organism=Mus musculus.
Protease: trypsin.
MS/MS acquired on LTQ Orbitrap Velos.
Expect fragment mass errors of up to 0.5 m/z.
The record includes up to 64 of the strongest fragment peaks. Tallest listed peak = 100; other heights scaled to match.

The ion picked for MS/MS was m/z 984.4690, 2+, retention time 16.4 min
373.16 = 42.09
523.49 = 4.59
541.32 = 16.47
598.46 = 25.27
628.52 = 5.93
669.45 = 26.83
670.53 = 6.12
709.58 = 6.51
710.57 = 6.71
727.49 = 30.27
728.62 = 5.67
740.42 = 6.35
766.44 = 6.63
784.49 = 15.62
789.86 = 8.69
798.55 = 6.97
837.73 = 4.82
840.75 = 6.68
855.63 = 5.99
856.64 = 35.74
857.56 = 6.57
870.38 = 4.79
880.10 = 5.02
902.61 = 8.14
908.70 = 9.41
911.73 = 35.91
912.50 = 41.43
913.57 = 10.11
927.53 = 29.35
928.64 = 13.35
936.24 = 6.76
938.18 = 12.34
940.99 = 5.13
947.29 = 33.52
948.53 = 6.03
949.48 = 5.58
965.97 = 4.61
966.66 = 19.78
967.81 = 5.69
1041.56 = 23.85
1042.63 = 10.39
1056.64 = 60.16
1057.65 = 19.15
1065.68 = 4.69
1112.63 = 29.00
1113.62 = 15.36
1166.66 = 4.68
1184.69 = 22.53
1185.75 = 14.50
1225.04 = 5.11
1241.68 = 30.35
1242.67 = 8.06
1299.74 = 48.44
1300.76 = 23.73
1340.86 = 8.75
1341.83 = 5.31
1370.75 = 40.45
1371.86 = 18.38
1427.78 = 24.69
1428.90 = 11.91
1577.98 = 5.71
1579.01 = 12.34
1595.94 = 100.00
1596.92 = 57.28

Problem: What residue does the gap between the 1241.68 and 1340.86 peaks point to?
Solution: A gap of 99.18 fits valine (V), residue mass 99.07.

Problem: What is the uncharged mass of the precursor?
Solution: It comes to 1966.923 Da, via (m/z − 1.00728) × 2.

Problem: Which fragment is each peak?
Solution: [(373.16, "y4"), (523.49, "y6-H2O"), (541.32, "y6"), (598.46, "y7"), (628.52, "b6"), (669.45, "y8"), (670.53, "y8 iso1"), (709.58, "b7-H2O"), (710.57, "b7-NH3"), (727.49, "b7"), (728.62, "b7 iso1"), (766.44, "y9-H2O"), (784.49, "y9"), (798.55, "b17^2"), (855.63, "y10"), (856.64, "b8"), (857.56, "b8 iso1"), (911.73, "b19^2"), (912.50, "y11"), (913.57, "y11 iso1"), (927.53, "b9"), (928.64, "b9 iso1"), (947.29, "b20^2"), (1041.56, "y12"), (1042.63, "y12 iso1"), (1056.64, "b10"), (1057.65, "b10 iso1"), (1112.63, "y13"), (1166.66, "b12-H2O"), (1184.69, "b12"), (1185.75, "b12 iso1"), (1241.68, "y14"), (1242.67, "y14 iso1"), (1299.74, "b13"), (1300.76, "b13 iso1"), (1340.86, "y15"), (1341.83, "y15 iso1"), (1370.75, "b14"), (1371.86, "b14 iso1"), (1427.78, "b15"), (1428.90, "b15 iso1"), (1577.98, "b17-H2O"), (1595.94, "b17"), (1596.92, "b17 iso1")]

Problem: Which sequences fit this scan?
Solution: LGKSNQVEAEGADAGPAPEAG
Confidence in the match: 99%